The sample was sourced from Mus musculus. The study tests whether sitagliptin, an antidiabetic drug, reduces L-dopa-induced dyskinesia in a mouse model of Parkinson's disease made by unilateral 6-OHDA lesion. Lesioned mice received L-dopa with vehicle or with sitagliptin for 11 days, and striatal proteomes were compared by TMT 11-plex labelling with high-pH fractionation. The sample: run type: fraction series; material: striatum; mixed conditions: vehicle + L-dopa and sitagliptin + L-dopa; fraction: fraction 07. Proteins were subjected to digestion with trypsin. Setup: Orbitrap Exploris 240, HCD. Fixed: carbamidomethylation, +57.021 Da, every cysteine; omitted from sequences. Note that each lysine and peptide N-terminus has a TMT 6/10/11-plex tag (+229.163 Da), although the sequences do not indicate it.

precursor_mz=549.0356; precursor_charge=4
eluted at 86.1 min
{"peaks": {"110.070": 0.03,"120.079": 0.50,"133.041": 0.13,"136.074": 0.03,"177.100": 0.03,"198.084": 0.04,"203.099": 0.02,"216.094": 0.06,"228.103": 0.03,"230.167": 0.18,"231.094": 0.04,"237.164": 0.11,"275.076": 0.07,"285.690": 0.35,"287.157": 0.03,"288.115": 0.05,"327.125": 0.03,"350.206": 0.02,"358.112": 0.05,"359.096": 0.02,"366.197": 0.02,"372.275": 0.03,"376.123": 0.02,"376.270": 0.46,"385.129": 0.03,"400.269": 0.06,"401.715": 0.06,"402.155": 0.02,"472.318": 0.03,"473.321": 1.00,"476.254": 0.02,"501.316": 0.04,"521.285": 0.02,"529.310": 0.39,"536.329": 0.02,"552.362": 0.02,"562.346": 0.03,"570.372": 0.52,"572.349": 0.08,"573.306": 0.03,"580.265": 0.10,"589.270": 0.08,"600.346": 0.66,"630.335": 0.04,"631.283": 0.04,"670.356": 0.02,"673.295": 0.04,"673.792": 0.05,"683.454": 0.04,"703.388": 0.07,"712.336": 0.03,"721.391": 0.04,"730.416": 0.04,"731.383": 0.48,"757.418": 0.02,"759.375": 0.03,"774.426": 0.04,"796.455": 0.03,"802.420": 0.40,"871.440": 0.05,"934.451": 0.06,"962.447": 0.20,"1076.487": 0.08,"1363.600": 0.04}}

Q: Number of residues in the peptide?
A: A total of 16 residues.

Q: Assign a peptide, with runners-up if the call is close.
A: GLEAMACNTEGFLPPK, high

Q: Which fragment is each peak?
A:
ion	m/z
F immonium	120.08
C(cam) immonium	133.04
internal NT-H2O	198.08
internal TE-CO	203.10
internal NT	216.09
intact tag	230.17
internal TE	231.09
y2++	237.16
internal CN	275.08
y3++	285.69
internal TEG	288.12
internal CNT-H2O	358.11
a2	372.28
internal CNT	376.12
y1	376.27
b2	400.27
internal NTEG	402.16
y2	473.32
a3	501.32
b3	529.31
y3-H2O	552.36
y3	570.37
a4	572.35
b4	600.35
y4	683.45
a5	703.39
b5	731.38
a6	774.43
b6	802.42
a7	934.45
b7	962.45
b8	1076.49
b11	1363.60